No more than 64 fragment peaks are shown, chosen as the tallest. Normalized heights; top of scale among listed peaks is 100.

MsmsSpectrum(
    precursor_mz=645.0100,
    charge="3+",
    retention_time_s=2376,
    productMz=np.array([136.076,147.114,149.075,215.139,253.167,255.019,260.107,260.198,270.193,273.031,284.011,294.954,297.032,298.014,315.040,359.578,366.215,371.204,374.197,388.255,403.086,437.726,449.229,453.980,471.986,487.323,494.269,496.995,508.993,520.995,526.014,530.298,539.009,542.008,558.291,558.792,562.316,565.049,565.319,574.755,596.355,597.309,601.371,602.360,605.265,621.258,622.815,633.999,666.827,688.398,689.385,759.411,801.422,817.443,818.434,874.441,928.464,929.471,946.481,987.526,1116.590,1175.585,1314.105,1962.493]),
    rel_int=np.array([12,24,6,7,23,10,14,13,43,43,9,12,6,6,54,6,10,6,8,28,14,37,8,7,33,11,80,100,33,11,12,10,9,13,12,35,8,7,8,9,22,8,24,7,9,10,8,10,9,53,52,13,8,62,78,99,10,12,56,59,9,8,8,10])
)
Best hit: LRPQTYDLQ(+0.98)ESNVQLK
Estimated confidence: 65%
Also possible: LRPQTYDLQESN(+0.98)VQLK (prob. 15%); LRPQTYDLQESNVQLK isolated at M+1 (prob. 10%)
Source protein: Septin-8 (SEPTIN8, Q92599) | Residues: 83-98
Peaks accounted for under the best match:
874.441 → b7+
494.269 → b8++
817.443 → y7+
987.526 → b8+
946.481 → y8+
688.398 → y6+
270.193 → b2+
437.726 → b7++
558.792 → b9++
388.255 → y3+
601.371 → y5+
147.114 → y1+
253.167 → b2-NH3+
596.355 → b5+
260.198 → y2+
759.411 → b6+
929.471 → y8-NH3+
136.076 → immonium Y
487.323 → y4+
530.298 → y9++
928.464 → y8-H2O+
1116.590 → b9+
666.827 → b11++
371.204 → b6-H2O++

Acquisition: Species sampled: Homo sapiens. Digest: trypsin. Fragmented using HCD.